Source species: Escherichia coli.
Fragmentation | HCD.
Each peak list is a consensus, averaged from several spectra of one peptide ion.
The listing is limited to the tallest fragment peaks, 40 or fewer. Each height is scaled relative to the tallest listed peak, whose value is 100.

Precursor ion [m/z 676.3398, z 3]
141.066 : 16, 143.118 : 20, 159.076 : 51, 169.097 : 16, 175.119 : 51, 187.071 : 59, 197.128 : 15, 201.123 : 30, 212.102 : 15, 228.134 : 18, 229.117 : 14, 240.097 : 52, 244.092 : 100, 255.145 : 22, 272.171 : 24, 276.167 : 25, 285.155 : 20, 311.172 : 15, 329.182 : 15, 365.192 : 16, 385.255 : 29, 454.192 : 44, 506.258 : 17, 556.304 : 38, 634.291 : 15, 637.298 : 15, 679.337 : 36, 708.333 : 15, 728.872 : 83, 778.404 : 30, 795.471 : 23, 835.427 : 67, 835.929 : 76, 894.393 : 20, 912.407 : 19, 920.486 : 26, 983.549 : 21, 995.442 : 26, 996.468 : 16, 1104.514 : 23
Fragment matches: 175.119 is y1 +R, 272.171 is y2 +P, 385.255 is y3 +I, 795.471 is y7, 556.304 is y9^2 +RC[+57.0215], 679.337 is y11^2 +MD, 728.872 is y12^2 +V, 778.404 is y13^2 +V, 187.071 is b2 +DA, 244.092 is b3 +G, 255.145 is y2-NH3, 454.192 is b5-H2O, 159.076 is a2, 169.097 is internal PA, 201.123 is internal LN[+0.9840]-CO, 229.117 is internal LN[+0.9840]
Peptide call: DAGLN[+0.9840]VVMDRC[+57.0215]PAIEIPR [confident, 99%]
PTMs: deamidation on N5 and carbamidomethylation on C11
Protein: Uncharacterized protein YccU (yccU, P75874)
Protein positions: 115-132
Residues whose order the peaks leave open: D1-A2, L4-N5, M8-D9, R10-C11, P12-E15